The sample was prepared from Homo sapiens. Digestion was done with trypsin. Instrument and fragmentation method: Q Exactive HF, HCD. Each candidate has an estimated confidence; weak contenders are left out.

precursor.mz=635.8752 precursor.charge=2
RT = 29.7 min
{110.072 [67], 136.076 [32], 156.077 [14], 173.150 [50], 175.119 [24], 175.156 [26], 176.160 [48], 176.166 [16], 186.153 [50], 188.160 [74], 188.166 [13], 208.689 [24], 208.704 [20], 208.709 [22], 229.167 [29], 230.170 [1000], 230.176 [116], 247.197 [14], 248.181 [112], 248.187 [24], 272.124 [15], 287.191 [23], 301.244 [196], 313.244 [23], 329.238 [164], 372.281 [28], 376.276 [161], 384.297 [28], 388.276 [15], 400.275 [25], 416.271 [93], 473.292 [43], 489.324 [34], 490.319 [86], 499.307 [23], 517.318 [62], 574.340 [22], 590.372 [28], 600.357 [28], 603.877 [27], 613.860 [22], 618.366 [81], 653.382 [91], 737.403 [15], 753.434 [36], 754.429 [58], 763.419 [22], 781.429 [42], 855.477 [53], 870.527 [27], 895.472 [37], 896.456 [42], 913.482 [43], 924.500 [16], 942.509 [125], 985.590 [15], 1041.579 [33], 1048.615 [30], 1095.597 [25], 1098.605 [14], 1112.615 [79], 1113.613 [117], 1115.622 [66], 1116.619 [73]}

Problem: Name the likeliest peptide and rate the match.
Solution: (+229.16)-VSTTYNK(+229.16)
Estimated confidence: 0.99

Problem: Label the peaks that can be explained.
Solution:
230.170	cleaved tag
301.244	a1
329.238	b1
376.276	y1
942.509	y6
416.271	b2
653.382	y3
490.319	y2
618.366	b4
517.318	b3
754.429	y4
855.477	y5
473.292	y2-NH3
781.429	b5
895.472	b6
753.434	a5
489.324	a3
136.076	Y immonium
590.372	a4
600.357	b4-H2O
499.307	b3-H2O
763.419	b5-H2O
924.500	y6-H2O
737.403	y4-NH3
388.276	a2

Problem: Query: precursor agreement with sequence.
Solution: The deviation from the calculated m/z of 635.8740 is +1.9 ppm.